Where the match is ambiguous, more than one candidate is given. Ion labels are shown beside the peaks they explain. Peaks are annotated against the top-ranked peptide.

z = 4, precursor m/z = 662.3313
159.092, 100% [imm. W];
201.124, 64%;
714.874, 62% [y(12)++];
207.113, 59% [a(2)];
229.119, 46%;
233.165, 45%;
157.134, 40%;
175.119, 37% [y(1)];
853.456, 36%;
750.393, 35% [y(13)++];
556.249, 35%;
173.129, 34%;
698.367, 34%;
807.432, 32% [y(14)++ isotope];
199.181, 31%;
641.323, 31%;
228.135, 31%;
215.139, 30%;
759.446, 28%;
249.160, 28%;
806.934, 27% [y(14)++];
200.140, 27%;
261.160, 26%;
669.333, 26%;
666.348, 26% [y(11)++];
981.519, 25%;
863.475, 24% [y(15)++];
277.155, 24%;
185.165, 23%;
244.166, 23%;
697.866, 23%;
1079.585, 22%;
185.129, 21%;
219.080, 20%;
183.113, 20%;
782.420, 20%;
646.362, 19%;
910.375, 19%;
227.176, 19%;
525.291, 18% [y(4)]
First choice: AYWEDGAQIIAPHDVNIIDHVNR
Confidence: 90%
Elemental formula: C118H176N34O36
Theoretical neutral mass: 2645.2986 Da
Precursor error: -1.0 ppm
Share of listed intensity explained: 33%
Backbone bonds with an ion: 7 of 22
Neutral mass: 2645.296 Da

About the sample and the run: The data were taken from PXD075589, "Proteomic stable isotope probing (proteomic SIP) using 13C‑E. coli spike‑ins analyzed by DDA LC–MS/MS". Conditions of this sample: organism: mouse gut microbiome with Escherichia coli spike-in; material: feces peptides spiked with E. coli peptides; treatment: 13C-labeled E. coli peptide spike-in; dose: 2 atom% 13C. Cleavage enzyme: trypsin. Mass spectrometer Orbitrap Fusion, fragmentation HCD.